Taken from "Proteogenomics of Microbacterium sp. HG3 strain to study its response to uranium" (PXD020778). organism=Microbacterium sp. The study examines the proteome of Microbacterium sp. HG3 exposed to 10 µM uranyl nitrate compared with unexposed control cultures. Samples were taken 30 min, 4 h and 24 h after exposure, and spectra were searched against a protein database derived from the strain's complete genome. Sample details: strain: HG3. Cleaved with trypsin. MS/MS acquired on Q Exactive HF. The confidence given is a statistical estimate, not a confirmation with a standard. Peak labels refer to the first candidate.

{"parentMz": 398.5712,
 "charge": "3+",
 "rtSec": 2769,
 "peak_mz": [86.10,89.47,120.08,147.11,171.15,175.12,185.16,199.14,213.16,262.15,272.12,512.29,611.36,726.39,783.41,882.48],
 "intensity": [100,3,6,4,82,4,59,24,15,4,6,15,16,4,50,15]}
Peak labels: [(86.10, "imm L/I"), (171.15, "a2"), (185.16, "int(VI-CO)"), (783.41, "y7"), (199.14, "b2"), (611.36, "y5"), (213.16, "int(VI)"), (882.48, "y8"), (512.29, "y4"), (272.12, "int(VGD)"), (726.39, "y6"), (262.15, "y2"), (175.12, "y1")]
Sequence: VVIVGDVLHSR
Conf.: confident, 99%
Modified residues: none | Chemical formula: C53H92N16O15 | Precursor mass error: -0.9 ppm | Explained intensity: 97% | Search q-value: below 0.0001 | Source protein: Aspartate carbamoyltransferase catalytic subunit (NMQ05_08820, A0ACD4BAG2)